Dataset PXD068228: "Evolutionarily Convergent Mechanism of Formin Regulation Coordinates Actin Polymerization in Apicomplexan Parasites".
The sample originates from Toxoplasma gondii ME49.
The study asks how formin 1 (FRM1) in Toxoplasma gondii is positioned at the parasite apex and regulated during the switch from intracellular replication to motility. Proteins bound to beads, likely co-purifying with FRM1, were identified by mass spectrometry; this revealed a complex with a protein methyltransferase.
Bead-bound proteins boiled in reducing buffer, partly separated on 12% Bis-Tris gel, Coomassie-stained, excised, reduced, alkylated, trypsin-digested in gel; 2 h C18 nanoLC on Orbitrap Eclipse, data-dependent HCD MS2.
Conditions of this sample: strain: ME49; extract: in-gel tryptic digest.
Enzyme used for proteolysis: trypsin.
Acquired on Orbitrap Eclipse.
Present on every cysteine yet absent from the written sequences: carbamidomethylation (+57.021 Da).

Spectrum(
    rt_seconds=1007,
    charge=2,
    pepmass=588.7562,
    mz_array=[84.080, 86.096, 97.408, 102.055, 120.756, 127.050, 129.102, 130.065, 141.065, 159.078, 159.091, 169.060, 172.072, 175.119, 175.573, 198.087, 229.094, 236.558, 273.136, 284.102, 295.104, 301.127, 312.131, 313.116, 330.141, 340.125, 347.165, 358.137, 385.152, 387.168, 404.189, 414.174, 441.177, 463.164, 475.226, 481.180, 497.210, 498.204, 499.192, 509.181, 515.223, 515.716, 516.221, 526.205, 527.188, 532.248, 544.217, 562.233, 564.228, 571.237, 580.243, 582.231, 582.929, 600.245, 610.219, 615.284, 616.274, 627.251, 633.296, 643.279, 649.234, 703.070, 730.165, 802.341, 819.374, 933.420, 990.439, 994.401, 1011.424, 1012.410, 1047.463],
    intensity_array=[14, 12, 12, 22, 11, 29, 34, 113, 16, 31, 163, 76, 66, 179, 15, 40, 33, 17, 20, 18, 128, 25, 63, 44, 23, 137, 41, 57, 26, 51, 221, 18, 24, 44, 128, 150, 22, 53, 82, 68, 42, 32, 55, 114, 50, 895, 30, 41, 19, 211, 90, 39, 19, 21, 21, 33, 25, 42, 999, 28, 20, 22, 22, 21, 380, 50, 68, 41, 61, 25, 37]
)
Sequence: EGGNWTGAGGDR - 99%
Calculated mass: 1175.4956 Da | Precursor error: +1.9 ppm | Bond coverage: 10 of 11 | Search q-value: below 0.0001 | Source protein: Eukaryotic translation initiation factor 3 subunit C (TGME49_294620, S8GL66) | Residues: 953-964 | Taxon: Toxoplasma gondii
Explained peaks: a1 at 102.055; a2 at 159.078; imm(W) at 159.091; b2-H2O at 169.060; int. GN at 172.072; y1 at 175.119; int. GGN at 229.094; int. NW-CO at 273.136; int. NW at 301.127; y3-NH3 at 330.141; b4-H2O at 340.125; y3 at 347.165; b4 at 358.137; y4-NH3 at 387.168; y4 at 404.189; y5 at 475.226; y6-NH3 at 515.223; y11-NH3++ at 515.716; a5 at 516.221; b5-H2O at 526.205; b5-NH3 at 527.188; y6 at 532.248; b5 at 544.217; precursor-NH3++ at 580.243; y7-H2O at 615.284; y7-NH3 at 616.274; b6-H2O at 627.251; y7 at 633.296; y8-NH3 at 802.341; y8 at 819.374; y9 at 933.420; y10 at 990.439; y11 at 1047.463